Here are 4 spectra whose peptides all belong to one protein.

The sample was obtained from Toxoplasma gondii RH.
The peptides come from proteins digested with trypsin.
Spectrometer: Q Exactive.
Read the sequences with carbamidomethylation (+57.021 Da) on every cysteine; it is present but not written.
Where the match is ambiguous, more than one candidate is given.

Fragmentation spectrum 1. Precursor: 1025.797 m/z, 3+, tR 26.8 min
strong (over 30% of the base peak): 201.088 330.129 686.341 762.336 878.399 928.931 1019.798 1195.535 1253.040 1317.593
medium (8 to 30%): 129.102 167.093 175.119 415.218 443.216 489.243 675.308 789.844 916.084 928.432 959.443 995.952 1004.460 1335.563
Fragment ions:
y_1	175.119
b_2	201.088
b_3	330.129
a_4	415.218
b_4	443.216
y_4	489.243
y_6	675.308
b_6	686.341
y_7	762.336
y_14++	789.844
b_16++	928.432
y_9	1004.460
p-H2O+++	1019.798
y_21++	1195.535
y_22++	1253.040
y_12	1335.563
Top hit: AEEIKDPVQQEETKDDTDELSGEANER 99%

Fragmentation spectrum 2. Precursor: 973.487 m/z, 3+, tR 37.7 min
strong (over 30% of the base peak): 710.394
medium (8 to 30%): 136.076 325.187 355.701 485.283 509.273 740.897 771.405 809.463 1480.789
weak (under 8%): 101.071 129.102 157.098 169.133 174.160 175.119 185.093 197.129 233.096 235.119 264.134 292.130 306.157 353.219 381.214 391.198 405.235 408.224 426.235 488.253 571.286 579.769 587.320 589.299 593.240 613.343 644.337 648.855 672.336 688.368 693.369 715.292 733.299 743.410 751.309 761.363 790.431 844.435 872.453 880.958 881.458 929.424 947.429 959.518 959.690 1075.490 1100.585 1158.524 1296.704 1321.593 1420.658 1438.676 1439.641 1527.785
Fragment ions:
immonium Q	101.071
immonium Y	136.076
internal-PS-CO	157.098
internal-PV-CO	169.133
y_1	175.119
internal-PS	185.093
internal-PV	197.129
b_2	233.096
a_3	292.130
internal-PVQ	325.187
y_7++	355.701
internal-VPSP	381.214
internal-VQY	391.198
y_8++	405.235
internal-TPVQ	426.235
y_4	485.283
internal-PVQY	488.253
internal-PSPVQ	509.273
internal-PVQYV	587.320
internal-PVQTY	589.299
b_5	593.240
y_6	613.343
y_12++	648.855
internal-PSPVQY	672.336
internal-PVQTYV	688.368
y_7-NH3	693.369
y_7	710.394
b_7-H2O	733.299
y_14++	740.897
b_7	751.309
y_15++	790.431
y_8	809.463
b_9-H2O	929.424
b_9	947.429
b_10	1075.490
y_10	1100.585
b_11-H2O	1158.524
y_12	1296.704
b_12-H2O	1321.593
b_13-H2O	1420.658
b_13	1438.676
y_14	1480.789
Top hit: TMSCLGTPVQTYVPSPVQYVPGAPNVR 99%

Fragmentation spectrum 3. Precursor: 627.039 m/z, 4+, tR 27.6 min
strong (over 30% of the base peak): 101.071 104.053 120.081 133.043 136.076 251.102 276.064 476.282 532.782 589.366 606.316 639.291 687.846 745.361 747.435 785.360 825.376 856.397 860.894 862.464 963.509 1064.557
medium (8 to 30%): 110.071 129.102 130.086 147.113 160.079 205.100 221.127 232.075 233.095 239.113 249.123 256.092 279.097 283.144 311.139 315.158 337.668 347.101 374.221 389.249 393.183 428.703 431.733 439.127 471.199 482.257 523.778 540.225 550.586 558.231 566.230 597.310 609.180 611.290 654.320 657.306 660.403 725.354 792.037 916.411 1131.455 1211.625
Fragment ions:
immonium Q	101.071
immonium M	104.053
immonium H	110.071
immonium F	120.081
y_1-H2O	129.102
y_1-NH3	130.086
immonium C(cam)	133.043
immonium Y	136.076
y_1	147.113
a_2	205.100
internal-FT-CO	221.127
internal-AC	232.075
b_2	233.095
internal-TH	239.113
internal-FT	249.123
internal-DY-CO	251.102
internal-CD	276.064
internal-DY	279.097
internal-YF-CO	283.144
internal-YF	311.139
internal-ACD	347.101
y_7++	374.221
y_3	389.249
b_7++	393.183
b_8++	428.703
y_8++	431.733
internal-CDY	439.127
b_4	471.199
y_4	476.282
y_9++	482.257
y_10-H2O++	523.778
y_10++	532.782
b_5-H2O	540.225
y_14+++	550.586
b_5	558.231
b_10++	566.230
y_5	589.366
y_11-H2O++	597.310
y_11++	606.316
b_6-H2O	639.291
b_6	657.306
y_6	660.403
y_12++	687.846
y_13++	745.361
y_7	747.435
b_7	785.360
y_21+++	792.037
y_14++	825.376
b_8	856.397
y_15++	860.894
y_8	862.464
y_16-NH3++	916.411
y_9	963.509
y_10	1064.557
b_10	1131.455
y_11	1211.625
Top hit: MTTHSVQACDYFTTDSALSNKK 99%

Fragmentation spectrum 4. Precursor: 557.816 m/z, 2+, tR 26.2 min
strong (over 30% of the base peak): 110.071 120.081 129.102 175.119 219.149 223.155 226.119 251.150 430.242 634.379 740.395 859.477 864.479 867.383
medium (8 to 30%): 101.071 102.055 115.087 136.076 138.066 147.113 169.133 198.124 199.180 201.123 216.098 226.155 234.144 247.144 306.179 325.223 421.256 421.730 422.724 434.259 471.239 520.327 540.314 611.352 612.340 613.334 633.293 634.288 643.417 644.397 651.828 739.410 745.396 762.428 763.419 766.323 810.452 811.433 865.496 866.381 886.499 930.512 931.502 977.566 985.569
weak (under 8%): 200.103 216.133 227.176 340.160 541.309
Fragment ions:
immonium H	110.071
y_1-H2O	129.102
immonium Y	136.076
y_1	147.113
y_2-H2O	216.133
a_2	223.155
y_2	234.144
b_2	251.150
y_4	434.259
b_4	471.239
y_6	644.397
y_8	864.479
y_9	977.566
Top hit: HIGYPLTVSK 99%
Probably co-isolated: KPVSQAQAPQNVFVR [z=3] - y_1 175.119, b_2 226.155, b_3 325.223, y_3 421.256, y_4 520.327, b_5 540.314, b_6 611.352, b_7 739.410, y_6 762.428, y_7 859.477, y_8 930.512

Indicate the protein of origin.
Uncharacterized protein (BN1205_020040, B9PIE6).

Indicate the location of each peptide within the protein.
TMSCLGTPVQTYVPSPVQYVPGAPNVR (114-140), MTTHSVQACDYFTTDSALSNKK (183-204), HIGYPLTVSK (205-214), AEEIKDPVQQEETKDDTDELSGEANER (282-308).

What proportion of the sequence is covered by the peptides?
The covered part amounts to 86 of 401 residues (21%).